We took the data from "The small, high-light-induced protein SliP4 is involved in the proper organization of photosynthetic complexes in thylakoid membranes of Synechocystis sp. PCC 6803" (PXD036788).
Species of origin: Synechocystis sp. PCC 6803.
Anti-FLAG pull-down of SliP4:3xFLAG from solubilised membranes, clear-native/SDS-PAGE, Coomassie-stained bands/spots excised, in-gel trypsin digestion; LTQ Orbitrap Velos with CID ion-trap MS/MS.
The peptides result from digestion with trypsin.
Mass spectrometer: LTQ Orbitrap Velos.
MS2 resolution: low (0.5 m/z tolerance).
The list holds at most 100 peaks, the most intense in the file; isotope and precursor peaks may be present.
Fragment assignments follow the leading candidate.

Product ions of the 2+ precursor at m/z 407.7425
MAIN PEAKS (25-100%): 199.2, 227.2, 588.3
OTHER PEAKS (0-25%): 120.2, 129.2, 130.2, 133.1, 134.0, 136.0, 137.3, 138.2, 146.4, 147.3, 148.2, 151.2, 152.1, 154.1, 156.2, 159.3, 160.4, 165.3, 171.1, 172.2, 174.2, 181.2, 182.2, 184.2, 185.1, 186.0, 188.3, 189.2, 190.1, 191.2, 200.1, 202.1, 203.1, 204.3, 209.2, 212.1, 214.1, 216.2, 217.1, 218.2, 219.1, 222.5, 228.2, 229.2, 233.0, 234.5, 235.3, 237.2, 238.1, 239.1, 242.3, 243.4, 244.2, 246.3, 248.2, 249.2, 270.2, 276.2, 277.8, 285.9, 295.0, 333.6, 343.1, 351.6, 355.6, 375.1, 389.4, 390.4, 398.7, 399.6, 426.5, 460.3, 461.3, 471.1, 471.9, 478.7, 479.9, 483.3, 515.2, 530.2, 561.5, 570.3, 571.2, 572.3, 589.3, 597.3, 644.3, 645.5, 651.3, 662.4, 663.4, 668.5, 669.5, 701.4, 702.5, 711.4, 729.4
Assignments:
mz,ion
389.4,y4
460.3,y5 +A
588.3,y6 +Q
295.0,y6^2+
701.4,y7 +I
227.2,b2 +II
426.5,b4 +QA
571.2,y6-NH3
199.2,a2
398.7,parent-H2O^2+
461.3,y5 isotope
572.3,y6-NH3 isotope
589.3,y6 isotope
702.5,y7 isotope
Top hit: IIQAGNAK 0.98
Molecular formula: C35H63N11O11
Precursor error: -0.5 ppm
Matched intensity: 79%
Protein match: Tryptophan--tRNA ligase (trpS, P73655)
Protein's organism: Synechocystis sp.